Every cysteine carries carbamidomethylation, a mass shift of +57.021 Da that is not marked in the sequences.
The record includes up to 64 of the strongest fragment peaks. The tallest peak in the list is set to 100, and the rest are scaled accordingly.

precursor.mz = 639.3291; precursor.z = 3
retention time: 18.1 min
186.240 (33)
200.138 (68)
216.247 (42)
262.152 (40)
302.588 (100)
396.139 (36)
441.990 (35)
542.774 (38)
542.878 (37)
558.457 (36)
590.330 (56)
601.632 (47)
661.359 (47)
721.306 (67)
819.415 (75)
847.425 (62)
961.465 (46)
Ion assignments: 262.15 y2 | 590.33 y5 | 661.36 y6 | 847.43 y8 | 961.47 y9 | 601.63 y17 3+ | 819.42 b16-NH3 2+
Proposed peptides:
1. LGLGKEEEVNGEAAKESR (90%)
Modified residues: none
Chemical formula: C79H134N24O31
Mass error: +0.4 ppm
Explained intensity: 43%
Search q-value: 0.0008
Protein's organism: Aspergillus brasiliensis
Precursor neutral mass: 1914.965 Da

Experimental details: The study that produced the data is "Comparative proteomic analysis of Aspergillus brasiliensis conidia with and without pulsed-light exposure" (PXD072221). Source organism: Aspergillus brasiliensis CBS 101740. Conditions of this sample: strain: CBS 101740; material: conidia; treatment: untreated control; dose: 0 J/cm2. Protease: trypsin. Analysis was carried out on Q Exactive HF.